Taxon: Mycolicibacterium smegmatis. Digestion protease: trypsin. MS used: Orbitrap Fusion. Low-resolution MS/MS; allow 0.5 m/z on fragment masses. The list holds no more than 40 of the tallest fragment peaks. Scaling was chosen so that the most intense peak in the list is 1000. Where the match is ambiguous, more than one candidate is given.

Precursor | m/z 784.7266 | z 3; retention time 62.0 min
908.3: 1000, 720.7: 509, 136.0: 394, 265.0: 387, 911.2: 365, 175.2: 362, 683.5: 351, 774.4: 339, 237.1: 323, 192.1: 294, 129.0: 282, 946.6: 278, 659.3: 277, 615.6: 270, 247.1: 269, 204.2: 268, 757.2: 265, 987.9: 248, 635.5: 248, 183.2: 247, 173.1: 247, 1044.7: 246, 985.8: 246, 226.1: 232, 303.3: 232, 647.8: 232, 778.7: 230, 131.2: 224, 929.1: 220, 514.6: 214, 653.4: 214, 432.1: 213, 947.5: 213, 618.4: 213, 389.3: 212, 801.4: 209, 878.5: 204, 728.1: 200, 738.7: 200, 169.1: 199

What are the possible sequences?
YTIC[Carbamidomethyl]PAVAHGLDHEIGSVEVGK
Probability: 0.99

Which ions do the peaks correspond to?
immonium Y = 136.0 | y2 = 204.2 | a2 = 237.1 | b2-H2O = 247.1 | b2 = 265.0 | y3 = 303.3 | y4 = 432.1 | y6 = 618.4 | b5 = 635.5 | y19 3+ = 659.3 | y15 2+ = 774.4 | y18 2+ = 908.3 | b17 2+ = 911.2 | y20 2+ = 1044.7

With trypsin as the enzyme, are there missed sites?
Zero.

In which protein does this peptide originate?
Urease subunit alpha (ureC, A0QYE0), residues 417 to 438.

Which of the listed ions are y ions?
y2, y3, y4, y6, y15, y18, y19 and y20.

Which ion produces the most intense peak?
The ion y18 2+ gives the peak at m/z 908.3; it corresponds to the last 18 residues (PAVAHGLDHEIGSVEVGK), charge 2+.